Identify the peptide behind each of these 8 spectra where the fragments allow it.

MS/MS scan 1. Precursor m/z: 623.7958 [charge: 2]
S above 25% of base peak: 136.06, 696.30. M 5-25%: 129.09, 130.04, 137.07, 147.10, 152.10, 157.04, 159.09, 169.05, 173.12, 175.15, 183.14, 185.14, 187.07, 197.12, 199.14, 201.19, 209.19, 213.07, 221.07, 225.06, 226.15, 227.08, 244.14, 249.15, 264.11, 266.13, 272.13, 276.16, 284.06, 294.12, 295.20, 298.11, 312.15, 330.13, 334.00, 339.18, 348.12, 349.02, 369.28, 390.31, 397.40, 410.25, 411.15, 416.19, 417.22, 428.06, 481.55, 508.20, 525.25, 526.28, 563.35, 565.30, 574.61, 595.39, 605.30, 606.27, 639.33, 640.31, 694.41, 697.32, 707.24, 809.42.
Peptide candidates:
- EPLLGPGS(+79.97)PGSR: high, 95%
Chemical formula: C50H84N15O20P; Cleavages seen: 3 of 11; From protein: Major facilitator superfamily domain-containing protein 8 (Mfsd8, Q8BH31)
Peaks accounted for:
157.04	y1-H2O
175.15	y1
199.14	a2
209.19	b2-H2O
244.14	y2-H2O
312.15	a3
369.28	y7^2
416.19	y4
417.22	y4+i
639.33	y7-H3PO4
696.30	y8-H3PO4
697.32	y8-H3PO4+i
809.42	y9-H3PO4

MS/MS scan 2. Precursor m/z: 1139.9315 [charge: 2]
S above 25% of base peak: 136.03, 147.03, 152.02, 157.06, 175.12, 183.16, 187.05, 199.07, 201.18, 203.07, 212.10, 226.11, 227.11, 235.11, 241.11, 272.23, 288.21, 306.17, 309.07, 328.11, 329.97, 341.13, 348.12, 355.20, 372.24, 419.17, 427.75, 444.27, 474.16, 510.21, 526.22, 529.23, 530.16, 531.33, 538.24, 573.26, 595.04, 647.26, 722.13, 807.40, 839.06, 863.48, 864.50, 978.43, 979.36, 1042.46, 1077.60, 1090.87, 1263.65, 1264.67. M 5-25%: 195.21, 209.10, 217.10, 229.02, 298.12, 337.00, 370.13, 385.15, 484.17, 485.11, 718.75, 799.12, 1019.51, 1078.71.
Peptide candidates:
- S(+79.97)GDDSSEEEGEVDSEVEFPR: low, 55%
- SGDDS(+79.97)SEEEGEVDSEVEFPR: very low, 25%
- SGDDSS(+79.97)EEEGEVDSEVEFPR: very low, 15%
From protein: Mitogen-activated protein kinase kinase kinase 13 (Map3k13, Q1HKZ5)
Peaks accounted for, taking the likeliest candidate:
157.06	y1-H2O
175.12	y1
272.23	y2
419.17	y3
444.27	b5-H3PO4
647.26	y5
863.48	y7
978.43	y8
1077.60	y9
1090.87	p-H3PO4^2
1263.65	y11
1264.67	y11+i

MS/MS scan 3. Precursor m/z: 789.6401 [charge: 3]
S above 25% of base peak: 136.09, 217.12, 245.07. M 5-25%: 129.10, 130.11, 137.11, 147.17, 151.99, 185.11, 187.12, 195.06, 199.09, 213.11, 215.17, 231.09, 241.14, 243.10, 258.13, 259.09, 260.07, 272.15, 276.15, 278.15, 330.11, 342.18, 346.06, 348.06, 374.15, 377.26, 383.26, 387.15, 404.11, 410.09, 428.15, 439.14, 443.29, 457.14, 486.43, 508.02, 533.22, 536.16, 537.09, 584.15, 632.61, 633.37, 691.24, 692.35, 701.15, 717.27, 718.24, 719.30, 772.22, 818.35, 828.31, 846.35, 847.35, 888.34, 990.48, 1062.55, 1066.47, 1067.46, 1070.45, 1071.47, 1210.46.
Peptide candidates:
- DEETEDVLASNGYES(+79.97)DEQEK: high, 90%
- DEETEDVLAS(+79.97)NGYESDEQEK: very low, 5%
Chemical formula: C92H140N23O48P; Cleavages seen: 8 of 19; From protein: Syndetin (Vps50, Q8CI71)
Peaks accounted for, taking the likeliest candidate:
129.10	y1-H2O
136.09	imm. Y
147.17	y1
217.12	a2
245.07	b2
259.09	y2-NH3
276.15	y2
346.06	a3
374.15	b3
387.15	y3-NH3
404.11	y3
457.14	b4-H2O
533.22	y4
701.15	b6-H2O
717.27	y6-H3PO4
718.24	y6-H3PO4+i
719.30	b6
818.35	b7
846.35	y7-H3PO4
847.35	y7-H3PO4+i
1066.47	y9-H3PO4
1067.46	y9-H3PO4+i
1071.47	b10-H2O

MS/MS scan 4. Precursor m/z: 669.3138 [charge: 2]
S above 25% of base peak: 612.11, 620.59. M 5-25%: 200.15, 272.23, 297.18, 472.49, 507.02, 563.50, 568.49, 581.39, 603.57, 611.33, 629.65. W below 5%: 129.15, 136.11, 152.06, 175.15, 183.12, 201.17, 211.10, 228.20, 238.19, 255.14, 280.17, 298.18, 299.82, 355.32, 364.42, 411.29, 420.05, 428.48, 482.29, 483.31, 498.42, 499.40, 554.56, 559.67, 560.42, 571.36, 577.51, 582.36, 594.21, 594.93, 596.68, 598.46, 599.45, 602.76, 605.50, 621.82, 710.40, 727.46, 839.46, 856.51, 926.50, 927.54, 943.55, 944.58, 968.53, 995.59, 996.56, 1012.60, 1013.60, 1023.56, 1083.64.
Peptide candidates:
- RLGGEDGT(+79.97)TVPR: moderate, 70%
- RLGGEDGTT(+79.97)VPR: very low, 20%
Peaks accounted for, taking the likeliest candidate:
129.15	a1
175.15	y1
272.23	y2
364.42	y7-H3PO4^2
472.49	y4
611.33	b6-NH3
612.11	y6-H3PO4
620.59	p-H3PO4^2
710.40	y6
727.46	y7-H3PO4
856.51	y8-H3PO4
968.53	b10-H3PO4
1083.64	y11-H3PO4

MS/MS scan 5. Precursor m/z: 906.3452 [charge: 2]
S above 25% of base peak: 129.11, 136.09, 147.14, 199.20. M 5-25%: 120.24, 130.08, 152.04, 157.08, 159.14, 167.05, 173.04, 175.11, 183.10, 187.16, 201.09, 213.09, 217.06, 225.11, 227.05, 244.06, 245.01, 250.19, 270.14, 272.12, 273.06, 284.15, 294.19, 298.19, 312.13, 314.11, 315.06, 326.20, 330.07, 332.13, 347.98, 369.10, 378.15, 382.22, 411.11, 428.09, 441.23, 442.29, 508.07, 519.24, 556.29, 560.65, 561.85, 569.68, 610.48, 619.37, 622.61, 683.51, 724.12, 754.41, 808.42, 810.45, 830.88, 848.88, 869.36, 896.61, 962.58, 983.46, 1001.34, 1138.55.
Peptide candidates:
- ESDPFHS(+79.97)SSSDDFFK: very low, 35%
- ESDPFHSSS(+79.97)SDDFFK: very low, 25%
- ESDPFHSSSS(+79.97)DDFFK: very low, 20%
- ESDPFHSS(+79.97)SSDDFFK: very low, 20%
From protein: Epidermal growth factor receptor substrate 15-like 1 (Eps15l1, Q60902)
Peaks accounted for, taking the likeliest candidate:
120.24	imm. F
129.11	y1-H2O
147.14	y1
217.06	b2
294.19	y2
314.11	b3-H2O
332.13	b3
411.11	b4-H2O
441.23	y3
556.29	y4
869.36	b8-H3PO4
1001.34	y9-H3PO4
1138.55	y10-H3PO4

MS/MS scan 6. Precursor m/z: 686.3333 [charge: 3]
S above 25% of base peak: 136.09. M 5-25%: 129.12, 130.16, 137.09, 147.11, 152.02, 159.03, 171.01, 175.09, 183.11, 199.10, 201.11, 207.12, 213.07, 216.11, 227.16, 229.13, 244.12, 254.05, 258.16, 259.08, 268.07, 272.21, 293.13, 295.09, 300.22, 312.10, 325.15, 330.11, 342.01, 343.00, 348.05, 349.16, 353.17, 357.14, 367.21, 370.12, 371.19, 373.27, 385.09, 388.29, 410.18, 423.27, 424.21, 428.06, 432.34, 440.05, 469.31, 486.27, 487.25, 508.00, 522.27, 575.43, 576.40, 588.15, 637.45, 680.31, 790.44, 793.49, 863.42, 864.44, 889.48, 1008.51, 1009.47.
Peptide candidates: unidentified

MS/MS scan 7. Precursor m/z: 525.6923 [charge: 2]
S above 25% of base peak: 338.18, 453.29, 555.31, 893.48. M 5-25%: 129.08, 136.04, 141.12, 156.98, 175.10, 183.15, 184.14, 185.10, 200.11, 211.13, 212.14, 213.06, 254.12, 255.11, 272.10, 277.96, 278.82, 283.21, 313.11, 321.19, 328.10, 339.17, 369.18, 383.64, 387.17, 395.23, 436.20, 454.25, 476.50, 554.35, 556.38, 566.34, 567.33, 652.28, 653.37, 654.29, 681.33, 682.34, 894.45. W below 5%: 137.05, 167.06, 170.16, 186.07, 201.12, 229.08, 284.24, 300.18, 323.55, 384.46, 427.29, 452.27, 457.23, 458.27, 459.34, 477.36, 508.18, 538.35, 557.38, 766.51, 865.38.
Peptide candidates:
- SS(+79.97)DDIDYR: moderate, 70%
- S(+79.97)SDDIDYR: very low, 30%
From protein: DmX-like protein 2 (Dmxl2, Q8BPN8)
Peaks accounted for, taking the likeliest candidate:
136.04	imm. Y
156.98	b2-H3PO4
175.10	y1
272.10	b3-H3PO4
321.19	y2-NH3
338.18	y2
387.17	b4-H3PO4
436.20	y3-NH3
453.29	y3
454.25	y3+i
566.34	y4
567.33	y4+i
681.33	y5
682.34	y5+i
865.38	y7-H3PO4

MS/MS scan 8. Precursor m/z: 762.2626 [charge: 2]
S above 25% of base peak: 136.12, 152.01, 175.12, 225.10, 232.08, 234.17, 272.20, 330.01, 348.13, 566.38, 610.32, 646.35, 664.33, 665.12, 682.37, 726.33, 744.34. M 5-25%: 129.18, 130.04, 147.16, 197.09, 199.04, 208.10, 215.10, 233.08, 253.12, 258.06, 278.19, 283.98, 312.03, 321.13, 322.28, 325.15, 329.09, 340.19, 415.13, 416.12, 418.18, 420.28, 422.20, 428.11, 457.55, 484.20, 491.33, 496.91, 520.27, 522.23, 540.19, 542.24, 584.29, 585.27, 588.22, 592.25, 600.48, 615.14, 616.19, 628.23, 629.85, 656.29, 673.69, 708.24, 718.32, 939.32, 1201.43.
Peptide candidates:
- SHDSDDS(+79.97)DYTSSK: moderate, 80%
- SHDS(+79.97)DDSDYTSSK: very low, 10%
From protein: G patch domain-containing protein 8 (Gpatch8, A2A6A1)
Peaks accounted for, taking the likeliest candidate:
129.18	y1-H2O
130.04	y1-NH3
136.12	imm. Y
147.16	y1
197.09	a2
225.10	b2
234.17	y2
312.03	a3
321.13	y3
340.19	b3
422.20	y4
542.24	b5
726.33	b7-H3PO4
939.32	b8
1201.43	y11-H3PO4

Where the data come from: organism=Mus musculus. Acquisition instrument: Orbitrap Fusion Lumos. Low-resolution MS/MS; allow 0.5 m/z on fragment masses.